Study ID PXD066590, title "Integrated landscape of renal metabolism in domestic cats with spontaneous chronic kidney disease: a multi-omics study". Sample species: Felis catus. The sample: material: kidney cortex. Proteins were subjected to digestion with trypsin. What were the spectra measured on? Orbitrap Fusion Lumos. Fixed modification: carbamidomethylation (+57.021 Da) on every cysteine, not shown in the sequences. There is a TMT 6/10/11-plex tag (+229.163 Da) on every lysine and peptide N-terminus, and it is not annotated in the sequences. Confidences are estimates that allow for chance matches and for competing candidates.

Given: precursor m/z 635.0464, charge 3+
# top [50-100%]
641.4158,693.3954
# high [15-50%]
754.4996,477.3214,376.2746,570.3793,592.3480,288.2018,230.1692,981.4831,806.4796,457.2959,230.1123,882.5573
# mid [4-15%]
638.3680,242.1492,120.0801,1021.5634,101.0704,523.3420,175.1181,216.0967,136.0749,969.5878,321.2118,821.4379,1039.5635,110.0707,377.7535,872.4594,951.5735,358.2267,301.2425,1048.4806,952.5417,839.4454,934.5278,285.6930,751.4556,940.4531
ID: QVLALQSQLTDTK
Conf.: secure
Modified residues: only the fixed ones; Chemical formula: C78[13C]8H149N19[15N]2O26; Calculated mass: 1902.1192 Da; Mass error: -0.9 ppm; Matched intensity: 71%; Backbone bonds with an ion: 12 of 12; Source protein: Myosin heavy chain 10 (MYH10, A0ABI7Z1Y0); Taxon: Felis catus; Measured neutral mass: 1902.117 Da; Order taken from the database: none
Peak labels: b4+ 641.4158; y4+ 693.3954; b5+ 754.4996; y2+ 477.3214; y1+ 376.2746; b3+ 570.3793; y3+ 592.3480; tag ion 230.1692; y5+ 806.4796; b2+ 457.2959; b6+ 882.5573; int. LQ 242.1492; y7+ 1021.5634; Q immonium 101.0704; int. QS 216.0967; b7+ 969.5878; b7-H2O+ 951.5735; b1+ 358.2267